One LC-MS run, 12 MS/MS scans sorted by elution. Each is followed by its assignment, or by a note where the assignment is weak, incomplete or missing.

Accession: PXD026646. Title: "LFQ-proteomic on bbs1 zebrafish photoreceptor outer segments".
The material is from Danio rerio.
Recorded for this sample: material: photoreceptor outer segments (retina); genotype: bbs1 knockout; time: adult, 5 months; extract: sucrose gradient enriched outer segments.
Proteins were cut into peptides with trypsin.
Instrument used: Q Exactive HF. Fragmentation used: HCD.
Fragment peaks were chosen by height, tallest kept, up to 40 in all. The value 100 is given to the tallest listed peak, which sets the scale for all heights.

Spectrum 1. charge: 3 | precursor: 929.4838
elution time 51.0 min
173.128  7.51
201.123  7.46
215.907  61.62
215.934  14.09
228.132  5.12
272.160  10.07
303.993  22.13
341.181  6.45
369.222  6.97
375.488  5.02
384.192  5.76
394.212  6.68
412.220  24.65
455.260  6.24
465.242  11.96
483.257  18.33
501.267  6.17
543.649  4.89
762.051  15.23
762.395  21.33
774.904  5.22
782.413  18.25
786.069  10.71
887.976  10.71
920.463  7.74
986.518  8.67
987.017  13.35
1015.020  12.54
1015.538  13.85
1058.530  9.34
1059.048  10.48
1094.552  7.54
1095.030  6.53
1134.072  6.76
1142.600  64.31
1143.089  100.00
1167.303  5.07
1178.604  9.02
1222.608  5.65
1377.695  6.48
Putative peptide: TVAASAPASGPTPSLVASQTAHPGTSAPPR with an M+2 precursor, probability 0.90
Explained intensity: 37%
Protein's organism: Danio rerio
Order taken from the database: T1-V2, A4-A6, P7-A8, P11-V16, A17-H22, P23-A27, P28-R30
Matched peaks:
* 173.128 = a2
* 201.123 = b2
* 272.160 = b3
* 369.222 = y3
* 412.220 = b5-H2O
* 483.257 = b6-H2O
* 501.267 = b6
* 782.413 = y8
* 986.518 = y20^2
* 987.017 = y20^2 iso1
* 1015.020 = y21^2
* 1058.530 = y22^2
* 1134.072 = y24-NH3^2
* 1142.600 = y24^2
* 1377.695 = y14

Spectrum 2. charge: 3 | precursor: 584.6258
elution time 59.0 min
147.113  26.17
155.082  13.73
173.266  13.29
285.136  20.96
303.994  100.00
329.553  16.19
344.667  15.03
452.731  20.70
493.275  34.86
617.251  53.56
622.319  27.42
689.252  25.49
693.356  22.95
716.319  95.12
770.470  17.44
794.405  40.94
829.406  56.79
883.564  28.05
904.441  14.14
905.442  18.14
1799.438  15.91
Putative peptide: TERDDVLQTAEAFQK with an M+1 precursor, probability 0.99
Explained intensity: 59%
Protein's organism: Danio rerio
Order taken from the database: T1-D5, A12-Q14
Matched peaks:
* 147.113 = y1
* 452.731 = y8-H2O^2
* 493.275 = y4
* 617.251 = b5
* 622.319 = y5
* 693.356 = y6
* 716.319 = b6
* 794.405 = y7
* 829.406 = b7
* 905.442 = y8-NH3

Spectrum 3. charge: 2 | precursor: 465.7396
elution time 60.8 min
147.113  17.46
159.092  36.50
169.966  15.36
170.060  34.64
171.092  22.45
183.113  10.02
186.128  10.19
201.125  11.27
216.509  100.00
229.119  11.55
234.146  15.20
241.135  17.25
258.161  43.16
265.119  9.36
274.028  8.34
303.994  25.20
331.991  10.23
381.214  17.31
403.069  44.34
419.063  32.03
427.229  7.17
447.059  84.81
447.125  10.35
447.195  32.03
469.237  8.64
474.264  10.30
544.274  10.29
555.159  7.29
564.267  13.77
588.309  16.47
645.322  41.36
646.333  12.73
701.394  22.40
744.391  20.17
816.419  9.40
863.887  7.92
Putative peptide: WVTYFSK, probability 0.99
Precursor error: -0.1 ppm
Explained intensity: 25%
Order taken from the database: none
Matched peaks:
* 147.113 = y1
* 159.092 = W immonium
* 234.146 = y2
* 258.161 = a2
* 381.214 = y3
* 544.274 = y4
* 645.322 = y5
* 744.391 = y6

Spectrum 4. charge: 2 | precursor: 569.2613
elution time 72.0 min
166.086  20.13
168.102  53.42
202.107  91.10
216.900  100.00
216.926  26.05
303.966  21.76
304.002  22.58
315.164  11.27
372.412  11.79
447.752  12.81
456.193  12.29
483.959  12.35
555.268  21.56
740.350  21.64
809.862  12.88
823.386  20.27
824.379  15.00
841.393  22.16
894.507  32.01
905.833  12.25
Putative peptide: HGFNVGQTMF, probability 0.99
Precursor error: +0.6 ppm
Explained intensity: 24%
Order taken from the database: H1-N4, G6-Q7
Matched peaks:
* 166.086 = y1
* 456.193 = b4
* 555.268 = b5
* 740.350 = b7
* 823.386 = b8-H2O
* 824.379 = b8-NH3
* 841.393 = b8

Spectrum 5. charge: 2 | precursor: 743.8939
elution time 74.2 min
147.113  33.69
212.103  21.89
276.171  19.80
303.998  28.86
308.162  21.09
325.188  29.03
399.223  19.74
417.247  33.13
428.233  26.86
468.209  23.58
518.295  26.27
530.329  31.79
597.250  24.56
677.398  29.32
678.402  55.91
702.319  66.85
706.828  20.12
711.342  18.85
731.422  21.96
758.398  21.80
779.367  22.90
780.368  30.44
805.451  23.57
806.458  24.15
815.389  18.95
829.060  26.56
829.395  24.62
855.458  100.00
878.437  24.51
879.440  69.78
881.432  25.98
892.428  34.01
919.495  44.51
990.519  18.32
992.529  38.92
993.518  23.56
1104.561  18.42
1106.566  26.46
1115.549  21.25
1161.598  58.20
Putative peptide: NPLGNAGMLAGEITK with an M+1 precursor, probability 0.99
Explained intensity: 21%
Protein's organism: Danio rerio
Order taken from the database: N1-P2, G7-M8, L9-T14
Matched peaks:
* 147.113 = y1
* 212.103 = b2
* 308.162 = b3-NH3
* 325.188 = b3
* 731.422 = y7
* 919.495 = y9
* 990.519 = y10
* 1104.561 = y11
* 1161.598 = y12

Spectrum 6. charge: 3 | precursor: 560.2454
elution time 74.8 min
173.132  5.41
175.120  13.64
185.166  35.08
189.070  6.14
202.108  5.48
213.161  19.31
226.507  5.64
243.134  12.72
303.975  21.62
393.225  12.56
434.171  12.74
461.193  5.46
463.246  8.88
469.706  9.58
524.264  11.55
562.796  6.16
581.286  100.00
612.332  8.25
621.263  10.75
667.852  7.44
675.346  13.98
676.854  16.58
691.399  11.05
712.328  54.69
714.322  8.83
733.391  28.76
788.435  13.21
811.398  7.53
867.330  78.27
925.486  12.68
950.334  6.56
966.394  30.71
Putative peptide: YGREDMDVMGMAFR with an M+1 precursor, probability 0.99
Explained intensity: 56%
Protein's organism: Danio rerio
Order taken from the database: Y1-D5, M6-D7, A12-F13
Matched peaks:
* 175.120 = y1
* 189.070 = int MG
* 393.225 = y3
* 434.171 = b7^2
* 524.264 = y4
* 581.286 = y5
* 621.263 = b5
* 712.328 = y6
* 811.398 = y7
* 867.330 = b7
* 966.394 = b8

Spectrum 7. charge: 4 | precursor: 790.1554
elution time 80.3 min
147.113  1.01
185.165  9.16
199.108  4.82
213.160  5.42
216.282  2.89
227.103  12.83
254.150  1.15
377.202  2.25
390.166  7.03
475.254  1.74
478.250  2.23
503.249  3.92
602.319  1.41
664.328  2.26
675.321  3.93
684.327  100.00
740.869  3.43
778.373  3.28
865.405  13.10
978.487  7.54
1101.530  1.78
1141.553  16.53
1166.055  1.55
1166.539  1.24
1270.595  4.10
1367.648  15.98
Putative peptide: GLTIVGTALEGTYLENHDQGQQAEQSLRK with an M+1 precursor, probability 0.60
Matched peaks:
* 147.113 = y1
* 254.150 = y6^3
* 1101.530 = y19^2
* 1166.055 = y20^2

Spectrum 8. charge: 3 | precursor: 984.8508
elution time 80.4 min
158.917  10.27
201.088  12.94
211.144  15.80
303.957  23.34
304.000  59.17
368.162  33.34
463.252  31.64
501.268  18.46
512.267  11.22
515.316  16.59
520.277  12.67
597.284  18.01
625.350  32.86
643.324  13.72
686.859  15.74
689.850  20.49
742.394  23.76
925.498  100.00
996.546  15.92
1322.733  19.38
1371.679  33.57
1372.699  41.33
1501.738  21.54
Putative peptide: EAIPLTPPPVEASQPIADEAPPSEPVTAK with an M+1 precursor, probability 0.60
Matched peaks:
* 201.088 = b2
* 463.252 = y9^2
* 515.316 = y5
* 520.277 = int PPPVE
* 597.284 = int PIADEA
* 625.350 = b6
* 925.498 = y9
* 996.546 = y10

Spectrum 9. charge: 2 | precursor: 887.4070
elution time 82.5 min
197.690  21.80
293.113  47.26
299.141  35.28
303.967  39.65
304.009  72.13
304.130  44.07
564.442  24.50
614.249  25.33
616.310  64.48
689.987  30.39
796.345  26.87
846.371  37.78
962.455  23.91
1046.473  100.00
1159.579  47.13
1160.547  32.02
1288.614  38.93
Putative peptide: ASYYEISIDDGPWEK with an M+1 precursor, probability 0.90
Explained intensity: 61%
Protein's organism: Danio rerio
Order taken from the database: A1-Y4, S7-I8, G11-K15
Matched peaks:
* 293.113 = int YE
* 304.130 = b3-H2O
* 614.249 = b5
* 616.310 = y5
* 796.345 = b7-H2O
* 846.371 = y7
* 1046.473 = y9
* 1159.579 = y10
* 1288.614 = y11

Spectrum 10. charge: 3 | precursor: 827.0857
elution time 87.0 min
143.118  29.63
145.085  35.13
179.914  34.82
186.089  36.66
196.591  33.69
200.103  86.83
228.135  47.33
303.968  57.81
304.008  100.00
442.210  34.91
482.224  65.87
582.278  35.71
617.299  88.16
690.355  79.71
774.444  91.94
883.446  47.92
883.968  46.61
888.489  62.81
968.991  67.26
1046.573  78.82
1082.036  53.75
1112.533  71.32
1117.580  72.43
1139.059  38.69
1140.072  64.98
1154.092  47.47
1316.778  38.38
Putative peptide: AQPPPAAAGAESGGAQASANPLEFLR with an M+1 precursor, probability 0.60
Matched peaks:
* 186.089 = int GGA
* 200.103 = b2
* 774.444 = y6
* 888.489 = y7
* 1046.573 = y9
* 1117.580 = y10
* 1140.072 = y24^2

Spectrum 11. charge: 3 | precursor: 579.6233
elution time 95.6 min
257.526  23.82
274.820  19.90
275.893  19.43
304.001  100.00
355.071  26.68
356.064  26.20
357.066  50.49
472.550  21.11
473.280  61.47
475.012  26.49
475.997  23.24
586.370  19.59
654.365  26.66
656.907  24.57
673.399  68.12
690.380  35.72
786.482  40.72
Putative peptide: GM(ox)GTDEETIISILANR with an M+1 precursor, probability 0.90
Explained intensity: 31%
Protein's organism: Danio rerio
Order taken from the database: G1-I9, L13-R16
Matched peaks:
* 473.280 = y4
* 586.370 = y5
* 673.399 = y6
* 786.482 = y7

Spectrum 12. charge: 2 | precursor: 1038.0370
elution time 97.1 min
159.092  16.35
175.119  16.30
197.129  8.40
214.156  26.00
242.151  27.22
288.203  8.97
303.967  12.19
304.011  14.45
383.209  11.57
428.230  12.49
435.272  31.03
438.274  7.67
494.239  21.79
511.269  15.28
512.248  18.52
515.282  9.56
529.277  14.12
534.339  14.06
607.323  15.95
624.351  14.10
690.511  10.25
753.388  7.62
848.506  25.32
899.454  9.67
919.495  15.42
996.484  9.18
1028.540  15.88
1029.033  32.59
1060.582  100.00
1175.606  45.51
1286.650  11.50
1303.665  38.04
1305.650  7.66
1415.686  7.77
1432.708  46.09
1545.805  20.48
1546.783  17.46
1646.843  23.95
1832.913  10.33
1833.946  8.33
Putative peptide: QIWTLEQDPDSQVVFLR with an M+1 precursor, probability 0.99
Explained intensity: 73%
Protein's organism: Danio rerio
Order taken from the database: Q1-I2, P9-D10, S11-V13
Matched peaks:
* 159.092 = W immonium
* 175.119 = y1
* 214.156 = a2
* 242.151 = b2
* 288.203 = y2
* 428.230 = b3
* 435.272 = y3
* 511.269 = b4-H2O
* 512.248 = b4-NH3
* 529.277 = b4
* 534.339 = y4
* 624.351 = b5-H2O
* 753.388 = b6-H2O
* 848.506 = y7
* 899.454 = b7
* 996.484 = b8-H2O
* 1060.582 = y9
* 1175.606 = y10
* 1286.650 = y11-NH3
* 1303.665 = y11
* 1415.686 = y12-NH3
* 1432.708 = y12
* 1545.805 = y13
* 1646.843 = y14
* 1832.913 = y15